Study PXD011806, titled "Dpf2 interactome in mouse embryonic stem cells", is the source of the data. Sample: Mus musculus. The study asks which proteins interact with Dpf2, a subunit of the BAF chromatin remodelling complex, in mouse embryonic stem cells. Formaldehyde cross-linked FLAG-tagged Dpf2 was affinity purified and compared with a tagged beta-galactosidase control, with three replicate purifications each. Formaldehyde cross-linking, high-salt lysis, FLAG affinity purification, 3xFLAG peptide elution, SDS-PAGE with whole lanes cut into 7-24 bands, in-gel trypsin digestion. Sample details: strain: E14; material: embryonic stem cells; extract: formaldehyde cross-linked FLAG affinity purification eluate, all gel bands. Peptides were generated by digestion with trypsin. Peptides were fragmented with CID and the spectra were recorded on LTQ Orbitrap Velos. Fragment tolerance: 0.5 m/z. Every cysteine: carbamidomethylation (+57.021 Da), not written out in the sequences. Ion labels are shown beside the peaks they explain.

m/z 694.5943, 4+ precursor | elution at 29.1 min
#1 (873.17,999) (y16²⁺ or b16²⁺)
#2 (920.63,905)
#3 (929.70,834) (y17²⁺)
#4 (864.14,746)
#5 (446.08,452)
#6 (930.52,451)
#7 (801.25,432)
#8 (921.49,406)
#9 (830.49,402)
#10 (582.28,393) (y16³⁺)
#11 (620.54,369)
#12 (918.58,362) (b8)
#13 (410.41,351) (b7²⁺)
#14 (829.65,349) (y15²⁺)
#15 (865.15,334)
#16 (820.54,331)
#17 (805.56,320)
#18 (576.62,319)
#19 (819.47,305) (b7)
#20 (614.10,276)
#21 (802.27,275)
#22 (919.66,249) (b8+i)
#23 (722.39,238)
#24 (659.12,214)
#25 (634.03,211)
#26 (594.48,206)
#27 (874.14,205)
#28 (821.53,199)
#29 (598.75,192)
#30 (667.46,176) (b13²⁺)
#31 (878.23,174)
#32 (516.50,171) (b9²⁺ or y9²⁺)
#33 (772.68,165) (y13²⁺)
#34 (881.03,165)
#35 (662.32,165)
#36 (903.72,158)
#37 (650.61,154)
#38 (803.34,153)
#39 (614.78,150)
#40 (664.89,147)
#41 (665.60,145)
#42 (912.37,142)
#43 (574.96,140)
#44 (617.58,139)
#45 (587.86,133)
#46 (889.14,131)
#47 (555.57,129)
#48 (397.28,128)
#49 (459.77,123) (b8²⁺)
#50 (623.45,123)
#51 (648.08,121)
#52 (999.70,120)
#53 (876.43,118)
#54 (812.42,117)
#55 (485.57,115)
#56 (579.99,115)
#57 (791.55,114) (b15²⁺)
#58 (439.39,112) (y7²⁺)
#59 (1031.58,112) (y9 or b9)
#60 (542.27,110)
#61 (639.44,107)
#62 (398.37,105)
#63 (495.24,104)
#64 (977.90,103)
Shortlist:
1. KDLYANNVLSGGTTM[Oxidation]YPGIADRM[Oxidation]QK - fairly high
Matched intensity: 30%
Backbone bonds with an ion: 8 of 24
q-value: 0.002
Order taken from the database: K1-N7, T14-M15, Y16-G18, I19-K25